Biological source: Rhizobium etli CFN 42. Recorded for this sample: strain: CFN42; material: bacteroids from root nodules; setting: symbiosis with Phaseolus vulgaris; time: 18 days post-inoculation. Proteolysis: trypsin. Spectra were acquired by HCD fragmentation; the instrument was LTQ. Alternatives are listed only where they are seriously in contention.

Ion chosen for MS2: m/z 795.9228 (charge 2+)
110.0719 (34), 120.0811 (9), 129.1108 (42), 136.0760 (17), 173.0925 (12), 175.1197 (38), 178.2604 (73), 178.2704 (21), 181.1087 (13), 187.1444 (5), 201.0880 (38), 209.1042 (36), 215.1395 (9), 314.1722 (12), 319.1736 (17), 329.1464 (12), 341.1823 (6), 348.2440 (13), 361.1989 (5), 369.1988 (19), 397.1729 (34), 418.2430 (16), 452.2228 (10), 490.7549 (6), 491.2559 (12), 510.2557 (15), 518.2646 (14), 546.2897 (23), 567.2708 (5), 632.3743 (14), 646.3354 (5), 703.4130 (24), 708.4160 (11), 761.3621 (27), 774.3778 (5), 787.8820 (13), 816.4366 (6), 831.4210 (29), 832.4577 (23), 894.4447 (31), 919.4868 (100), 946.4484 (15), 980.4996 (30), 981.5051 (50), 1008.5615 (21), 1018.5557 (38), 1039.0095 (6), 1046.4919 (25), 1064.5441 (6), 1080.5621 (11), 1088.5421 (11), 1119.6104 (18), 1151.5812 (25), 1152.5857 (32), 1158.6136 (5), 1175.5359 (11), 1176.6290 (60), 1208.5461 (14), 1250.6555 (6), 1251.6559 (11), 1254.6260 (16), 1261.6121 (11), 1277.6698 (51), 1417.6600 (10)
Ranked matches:
  AEITGTVSEATIVSGR (99%)
Molecular formula: C66H115N19O26
Theoretical neutral mass: 1589.8261 Da
Mass error: +3.1 ppm
Matched intensity: 35%
Bond coverage: 12 of 15
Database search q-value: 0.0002
Protein match: Hypothetical conserved protein (RHE_PD00072, Q8KL03)
Protein positions: 203-218
Protein's organism: Rhizobium etli
Measured neutral mass: 1589.831 Da
Assignments:
173.0925 → a2
175.1197 → y1
201.0880 → b2
314.1722 → b3
319.1736 → y3
418.2430 → y4
632.3743 → y6
703.4130 → y7
832.4577 → y8
919.4868 → y9
1018.5557 → y10
1119.6104 → y11
1158.6136 → y12-H2O
1176.6290 → y12
1277.6698 → y13
Looks chimeric with: LNRFDDAVDELER, charge 2, m/z 796.39; its peaks: y4 546.2897, b5 646.3354, b6 761.3621, y7 831.4210, y8 946.4484, b9 1046.4919, b10 1175.5359, y10 1208.5461, b12 1417.6600